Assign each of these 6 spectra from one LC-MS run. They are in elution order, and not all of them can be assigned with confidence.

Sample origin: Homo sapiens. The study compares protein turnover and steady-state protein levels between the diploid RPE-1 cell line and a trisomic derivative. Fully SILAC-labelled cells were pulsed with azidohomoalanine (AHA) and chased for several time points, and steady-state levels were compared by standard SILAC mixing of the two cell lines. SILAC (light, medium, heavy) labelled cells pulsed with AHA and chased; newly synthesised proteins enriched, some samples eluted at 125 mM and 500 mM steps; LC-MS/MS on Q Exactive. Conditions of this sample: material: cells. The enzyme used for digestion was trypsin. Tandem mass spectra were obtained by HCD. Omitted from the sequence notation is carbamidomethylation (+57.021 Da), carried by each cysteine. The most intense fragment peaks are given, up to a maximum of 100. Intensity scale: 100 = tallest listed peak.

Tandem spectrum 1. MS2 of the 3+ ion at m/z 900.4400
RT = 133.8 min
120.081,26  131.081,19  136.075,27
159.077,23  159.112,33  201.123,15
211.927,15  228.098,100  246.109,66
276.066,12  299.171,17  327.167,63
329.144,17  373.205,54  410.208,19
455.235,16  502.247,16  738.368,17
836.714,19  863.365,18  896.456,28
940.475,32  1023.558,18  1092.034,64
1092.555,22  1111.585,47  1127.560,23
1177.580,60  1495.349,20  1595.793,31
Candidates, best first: {"SASVTASSESPVEIQN(+0.98)PYLHVEPEK": "tentative, 50%", "SASVTASSESPVEIQ(+0.98)NPYLHVEPEK": "speculative, 30%", "SASVTASSESPVEIQNPYLHVEPEK via the M+1 peak": "speculative, 5%"}
What each peak is (top candidate): 228.10 [b3-H2O], 246.11 [b3], 1092.03 [y19++], 327.17 [b4-H2O], 373.21 [y3], 1111.59 [y9], 940.48 [y16++], 136.08 [imm(Y)], 159.08 [b2], 1127.56 [y20++], 131.08 [a2], 738.37 [y6], 502.25 [y4], 201.12 [internal VT]

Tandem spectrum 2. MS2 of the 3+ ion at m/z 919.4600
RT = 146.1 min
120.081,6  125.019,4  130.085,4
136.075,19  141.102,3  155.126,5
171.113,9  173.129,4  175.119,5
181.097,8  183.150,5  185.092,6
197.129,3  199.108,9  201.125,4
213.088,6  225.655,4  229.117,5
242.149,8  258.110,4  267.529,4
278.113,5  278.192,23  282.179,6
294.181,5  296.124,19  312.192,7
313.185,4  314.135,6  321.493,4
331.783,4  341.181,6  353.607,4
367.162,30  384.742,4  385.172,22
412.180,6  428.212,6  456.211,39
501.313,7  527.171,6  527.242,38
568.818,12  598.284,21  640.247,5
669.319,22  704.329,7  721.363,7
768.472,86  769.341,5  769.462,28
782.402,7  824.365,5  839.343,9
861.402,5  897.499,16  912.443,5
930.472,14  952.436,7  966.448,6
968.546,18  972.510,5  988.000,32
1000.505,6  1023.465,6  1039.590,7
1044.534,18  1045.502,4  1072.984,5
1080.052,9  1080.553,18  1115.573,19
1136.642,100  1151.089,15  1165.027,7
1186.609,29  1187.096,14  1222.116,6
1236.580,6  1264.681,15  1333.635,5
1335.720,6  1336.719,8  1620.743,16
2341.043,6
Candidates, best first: {"DPTAAAAALN(+0.98)GGHCLAQPAAEPGLGAVVR": "firm, 98%"}
Molecular formula: C117H190N36O39S
Calculated monoisotopic mass: 2755.3712 Da
Error: -4.7 ppm
What each peak is: 1136.64 [y12], 768.47 [y8], 456.21 [b5], 527.24 [b6], 988.00 [y20++], 367.16 [b4-H2O], 1186.61 [y25++], 669.32 [b8], 385.17 [b4], 598.28 [b7], 1115.57 [y23++], 296.12 [b3-H2O], 1044.53 [y21++], 1080.55 [y22++ 13C], 968.55 [y10], 1620.74 [b17], 1151.09 [y24++], 930.47 [y19++], 568.82 [y12++], 171.11 [internal GL], 199.11 [internal PT], 1080.05 [y22++], 242.15 [internal LGA], 181.10 [internal PT-H2O], 1336.72 [y14 13C], 1039.59 [y11], 782.40 [b9], 501.31 [y5], 341.18 [internal PTAA], 213.09 [b2], 314.14 [b3], 1222.12 [y26++], 185.09 [a2], 1335.72 [y14], 428.21 [a5], 175.12 [y1], 229.12 [internal LN(+0.98)], 384.74 [y8++], 313.19 [internal LAQ], 201.13 [internal LN(+0.98)-CO]

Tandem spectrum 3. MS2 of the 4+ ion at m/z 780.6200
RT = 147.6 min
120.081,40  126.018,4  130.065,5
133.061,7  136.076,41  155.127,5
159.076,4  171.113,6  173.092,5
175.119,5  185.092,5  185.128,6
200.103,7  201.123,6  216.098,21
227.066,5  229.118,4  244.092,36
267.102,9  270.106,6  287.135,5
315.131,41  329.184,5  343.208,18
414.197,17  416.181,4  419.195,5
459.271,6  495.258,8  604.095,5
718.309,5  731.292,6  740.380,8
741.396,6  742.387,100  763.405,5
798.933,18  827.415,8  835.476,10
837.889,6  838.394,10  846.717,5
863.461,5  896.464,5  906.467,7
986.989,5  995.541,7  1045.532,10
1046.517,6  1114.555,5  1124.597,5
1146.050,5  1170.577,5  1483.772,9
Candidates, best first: {"DQAVESAQAEDYSQLPGEDHILEHLPAR via the M+1 peak": "tentative, 55%", "DQAVESAQAEDYSQ(+0.98)LPGEDHILEHLPAR": "speculative, 15%", "DQAVESAQ(+0.98)AEDYSQLPGEDHILEHLPAR": "speculative, 15%"}
What each peak is (top candidate): 742.39 [y13++], 136.08 [imm(Y)], 315.13 [b3], 244.09 [b2], 216.10 [a2], 343.21 [y3], 798.93 [y14++], 414.20 [b4], 1045.53 [y18++], 835.48 [y7], 1483.77 [y13], 495.26 [y13+++], 906.47 [y16++], 200.10 [internal QA], 171.11 [internal AV], 201.12 [internal VE-CO], 329.18 [internal SQL], 287.14 [a3], 175.12 [y1], 227.07 [b2-NH3], 416.18 [internal ESAQ], 229.12 [internal VE], 159.08 [internal SA]

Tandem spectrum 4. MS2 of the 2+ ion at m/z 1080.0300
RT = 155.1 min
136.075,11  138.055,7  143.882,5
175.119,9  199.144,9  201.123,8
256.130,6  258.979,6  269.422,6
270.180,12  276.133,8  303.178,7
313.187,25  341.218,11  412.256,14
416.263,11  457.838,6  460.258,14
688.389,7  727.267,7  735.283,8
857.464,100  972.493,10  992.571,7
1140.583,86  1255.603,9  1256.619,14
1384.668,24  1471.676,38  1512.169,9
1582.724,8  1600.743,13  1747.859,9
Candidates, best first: {"VVAAAFQ(+0.98)SEDPADPCALLQR": "tentative, 60%", "VVAAAFQSEDPADPCALLQR via the M+1 peak": "speculative, 35%"}
Either deamidation, or the instrument picked a heavier isotope.
What each peak is (top candidate): 857.46 [y7], 1140.58 [y10], 1471.68 [y13], 313.19 [internal VAAA], 1384.67 [y12], 412.26 [b5], 1600.74 [y14], 270.18 [b3], 416.26 [y3], 341.22 [b4], 972.49 [y8], 175.12 [y1], 199.14 [b2], 1255.60 [y11], 1582.72 [y14-H2O], 303.18 [y2]

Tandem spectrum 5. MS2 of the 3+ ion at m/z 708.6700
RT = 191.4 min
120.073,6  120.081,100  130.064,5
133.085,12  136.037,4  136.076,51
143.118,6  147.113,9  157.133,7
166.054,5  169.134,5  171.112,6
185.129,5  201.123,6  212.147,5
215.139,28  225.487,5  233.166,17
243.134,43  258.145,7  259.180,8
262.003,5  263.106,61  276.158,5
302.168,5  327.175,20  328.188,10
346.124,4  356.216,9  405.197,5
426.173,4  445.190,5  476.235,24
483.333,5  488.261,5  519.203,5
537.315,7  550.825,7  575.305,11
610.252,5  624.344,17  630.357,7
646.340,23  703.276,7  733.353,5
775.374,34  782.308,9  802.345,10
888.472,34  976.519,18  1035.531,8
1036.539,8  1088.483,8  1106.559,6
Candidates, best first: {"LESEEDVSQAFLEAVAEEK via the M+1 peak": "good, 85%"}
Molecular formula: C91H143N21O37
Calculated monoisotopic mass: 2121.9954 Da
What each peak is: 120.08 [imm(F)], 243.13 [b2], 775.37 [y7], 888.47 [y8], 215.14 [a2], 476.24 [y4], 646.34 [y6], 575.31 [y5], 802.35 [b7], 147.11 [y1], 1036.54 [y9 13C], 1088.48 [b10], 1035.53 [y9], 703.28 [b6], 258.15 [y2-H2O], 143.12 [internal AV-CO], 171.11 [internal AV], 1106.56 [y10], 276.16 [y2], 405.20 [y3], 302.17 [a3], 346.12 [internal ESE]

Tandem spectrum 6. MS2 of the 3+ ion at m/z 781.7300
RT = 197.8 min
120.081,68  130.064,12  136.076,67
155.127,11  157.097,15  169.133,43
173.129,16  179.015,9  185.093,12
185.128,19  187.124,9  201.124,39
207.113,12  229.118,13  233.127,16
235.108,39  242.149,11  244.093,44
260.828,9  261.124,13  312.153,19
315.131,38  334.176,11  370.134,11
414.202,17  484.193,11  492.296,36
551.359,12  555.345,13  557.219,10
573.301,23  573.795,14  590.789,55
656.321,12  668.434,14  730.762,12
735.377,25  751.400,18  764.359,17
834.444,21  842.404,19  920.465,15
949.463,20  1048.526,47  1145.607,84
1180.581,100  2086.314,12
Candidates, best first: {"NEAVLEWDQLPVDVQN(+0.98)GFIR": "good, 90%", "NEAVLEWDQLPVDVQ(+0.98)NGFIR": "speculative, 10%"}
Same sequence; the site is what is uncertain.
Molecular formula: C105H159N27O34
Calculated monoisotopic mass: 2342.1543 Da
Error: +5.9 ppm
What each peak is (top candidate): 1180.58 [b10-H2O], 1145.61 [y10], 120.08 [imm(F)], 1048.53 [y9], 244.09 [b2], 315.13 [b3], 492.30 [y4], 735.38 [y6], 573.30 [y10++], 834.44 [y7], 949.46 [y8], 312.15 [internal PVD], 842.40 [b7], 751.40 [y13++], 414.20 [b4], 656.32 [b6], 242.15 [internal QL]